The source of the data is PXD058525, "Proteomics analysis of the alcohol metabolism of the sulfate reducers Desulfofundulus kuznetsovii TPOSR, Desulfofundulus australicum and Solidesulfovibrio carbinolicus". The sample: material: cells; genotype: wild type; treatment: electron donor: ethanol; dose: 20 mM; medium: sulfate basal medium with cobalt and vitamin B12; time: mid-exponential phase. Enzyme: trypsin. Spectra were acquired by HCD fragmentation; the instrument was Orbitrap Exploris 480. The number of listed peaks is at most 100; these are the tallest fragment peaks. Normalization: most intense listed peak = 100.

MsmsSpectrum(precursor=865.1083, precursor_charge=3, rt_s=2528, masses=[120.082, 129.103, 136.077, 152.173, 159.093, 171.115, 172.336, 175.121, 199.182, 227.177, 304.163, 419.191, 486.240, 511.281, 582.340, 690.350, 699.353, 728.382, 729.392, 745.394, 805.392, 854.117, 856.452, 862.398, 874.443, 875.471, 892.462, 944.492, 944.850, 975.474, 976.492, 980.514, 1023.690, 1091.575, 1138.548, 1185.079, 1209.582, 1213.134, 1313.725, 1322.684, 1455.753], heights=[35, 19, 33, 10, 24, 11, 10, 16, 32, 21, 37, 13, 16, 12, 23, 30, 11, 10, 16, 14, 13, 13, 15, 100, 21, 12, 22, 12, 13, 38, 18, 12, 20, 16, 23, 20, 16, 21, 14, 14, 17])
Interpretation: ILADWQFPKDAVAYIGDSALDER
Probability correct: 90%
Modified residues: none
Elemental formula: C118H177N29O37
Mass error: +6.6 ppm
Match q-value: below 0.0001
From protein: phosphoglycolate phosphatase (C3Y92_10445, A0A4V0YQV5)
Precursor neutral mass: 2592.303 Da
Interpreted peaks: 862.398 y8, 975.474 y9, 304.163 y2, 120.082 Imm-F, 136.077 Imm-Y, 199.182 a2, 690.350 y6, 159.093 Imm-W, 1138.548 y10, 874.443 b7, 227.177 b2, 1455.753 b13, 175.121 y1, 1209.582 y11, 486.240 int(LADW), 856.452 b7-H2O, 419.191 y3, 171.115 int(AV), 728.382 b13++